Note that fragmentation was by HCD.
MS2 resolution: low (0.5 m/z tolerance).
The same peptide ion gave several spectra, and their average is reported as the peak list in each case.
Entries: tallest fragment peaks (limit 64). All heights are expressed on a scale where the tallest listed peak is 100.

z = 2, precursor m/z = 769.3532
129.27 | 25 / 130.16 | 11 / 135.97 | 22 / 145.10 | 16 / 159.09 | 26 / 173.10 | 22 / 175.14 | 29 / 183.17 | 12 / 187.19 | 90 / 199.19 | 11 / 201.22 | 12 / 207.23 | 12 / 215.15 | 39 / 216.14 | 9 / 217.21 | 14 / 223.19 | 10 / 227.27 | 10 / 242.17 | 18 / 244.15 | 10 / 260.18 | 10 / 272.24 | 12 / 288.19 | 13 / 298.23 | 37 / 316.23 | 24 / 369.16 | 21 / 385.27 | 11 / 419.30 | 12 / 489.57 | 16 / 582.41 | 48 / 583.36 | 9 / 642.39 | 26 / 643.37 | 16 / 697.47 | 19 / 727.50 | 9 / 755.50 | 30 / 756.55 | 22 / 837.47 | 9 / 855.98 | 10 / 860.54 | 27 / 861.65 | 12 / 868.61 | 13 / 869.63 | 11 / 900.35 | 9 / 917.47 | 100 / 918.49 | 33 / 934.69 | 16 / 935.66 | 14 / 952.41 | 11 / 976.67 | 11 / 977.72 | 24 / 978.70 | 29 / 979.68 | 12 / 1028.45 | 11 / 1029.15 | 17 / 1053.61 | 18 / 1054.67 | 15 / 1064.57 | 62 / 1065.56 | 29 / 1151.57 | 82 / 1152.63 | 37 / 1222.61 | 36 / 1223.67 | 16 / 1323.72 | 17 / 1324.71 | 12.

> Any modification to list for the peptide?
No, none to report.

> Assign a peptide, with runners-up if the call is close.
DVTASFGYDYMLR
Assignment confidence: 0.99

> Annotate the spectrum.
175.14  y1 +R
419.30  y3 +ML
582.41  y4 +Y
697.47  y5 +D
860.54  y6 +Y
917.47  y7 +G
1064.57  y8 +F
1151.57  y9 +S
1222.61  y10 +A
1323.72  y11 +T
215.15  b2 +DV
316.23  b3 +T
298.23  b3-H2O
369.16  b4-H2O
187.19  a2
288.19  a3 or y2
583.36  y4 M+1
861.65  y6 M+1
918.49  y7 M+1
1065.56  y8 M+1
1152.63  y9 M+1
1223.67  y10 M+1
1324.71  y11 M+1

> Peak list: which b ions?
b2 and b3.

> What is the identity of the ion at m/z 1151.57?
At m/z 1151.57 the ion is y9, which denotes the last 9 residues (SFGYDYMLR), charge 1+.

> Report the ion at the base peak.
m/z 917.47, ion y7, the last 7 residues (GYDYMLR), charge 1+.

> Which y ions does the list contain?
y1, y3, y4, y5, y6, y7, y8, y9, y10 and y11.